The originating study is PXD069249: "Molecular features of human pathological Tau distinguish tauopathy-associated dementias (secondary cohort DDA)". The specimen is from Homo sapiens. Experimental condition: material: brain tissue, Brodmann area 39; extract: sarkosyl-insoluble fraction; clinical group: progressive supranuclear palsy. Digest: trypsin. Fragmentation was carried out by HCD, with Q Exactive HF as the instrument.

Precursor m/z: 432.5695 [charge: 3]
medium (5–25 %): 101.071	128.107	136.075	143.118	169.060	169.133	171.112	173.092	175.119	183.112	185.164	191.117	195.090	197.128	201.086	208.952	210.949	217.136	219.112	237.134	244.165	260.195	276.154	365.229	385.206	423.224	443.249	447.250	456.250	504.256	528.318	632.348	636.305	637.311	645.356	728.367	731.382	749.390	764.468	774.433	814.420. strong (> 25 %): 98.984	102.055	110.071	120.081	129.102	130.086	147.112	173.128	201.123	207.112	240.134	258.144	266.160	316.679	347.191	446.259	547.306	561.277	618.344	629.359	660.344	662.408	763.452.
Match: EGVVHGVATVAEK
Match confidence: 99%
Formula: C56H94N16O19
Theoretical neutral mass: 1294.6881 Da
Precursor error: -1.1 ppm
Matched intensity: 45%
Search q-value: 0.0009
Protein match: Alpha-synuclein (SNCA, P37840)
Protein positions: 46-58
Neutral mass: 1294.687 Da
Explained peaks: {"a1": 102.055, "imm(H)": 110.071, "y1-18": 129.102, "y1-17": 130.086, "y1": 147.112, "b2-18": 169.060, "a3": 258.144, "y2": 276.154, "y3": 347.191, "b4": 385.206, "y4": 446.259, "y9(2+)": 456.250, "b5-18": 504.256, "y5": 547.306, "b6-18": 561.277, "y6": 618.344, "b7-18": 660.344, "b8-18": 731.382, "b8": 749.390, "y8": 774.433}